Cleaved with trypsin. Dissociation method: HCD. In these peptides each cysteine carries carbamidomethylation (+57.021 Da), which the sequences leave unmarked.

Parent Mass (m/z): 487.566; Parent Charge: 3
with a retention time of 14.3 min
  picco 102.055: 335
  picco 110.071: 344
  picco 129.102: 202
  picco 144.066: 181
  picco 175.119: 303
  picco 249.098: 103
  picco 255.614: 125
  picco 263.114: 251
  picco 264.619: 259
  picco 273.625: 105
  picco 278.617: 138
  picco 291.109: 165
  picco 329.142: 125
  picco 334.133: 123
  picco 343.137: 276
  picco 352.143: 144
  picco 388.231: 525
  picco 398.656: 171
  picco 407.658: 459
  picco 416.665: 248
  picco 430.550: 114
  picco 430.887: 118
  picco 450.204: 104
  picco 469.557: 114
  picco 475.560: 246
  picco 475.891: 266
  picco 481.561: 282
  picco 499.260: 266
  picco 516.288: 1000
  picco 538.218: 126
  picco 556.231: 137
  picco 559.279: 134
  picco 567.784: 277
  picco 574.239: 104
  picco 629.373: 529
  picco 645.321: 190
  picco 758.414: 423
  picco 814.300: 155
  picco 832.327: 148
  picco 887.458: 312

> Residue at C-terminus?
R (arginine).

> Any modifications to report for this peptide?
Yes, the peptide has acetylation on the N-terminus.

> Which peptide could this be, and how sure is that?
(ac)-EHQHEEIQNVR (very strong, 99%)

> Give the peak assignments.
mz,ion
175.119,y1
388.231,y3
516.288,y4
629.373,y5
758.414,y6
887.458,y7
645.321,y10++
430.550,y10+++
574.239,b4
352.143,b5++
832.327,b6
416.665,b6++
499.260,y4-NH3
567.784,y9-H2O++
291.109,b2-H2O
556.231,b4-H2O
278.617,b4-H2O++
343.137,b5-H2O++
407.658,b6-H2O++
144.066,a1
481.561,parent-H2O+++
102.055,imm E
110.071,imm H
430.887,y10+++ isotope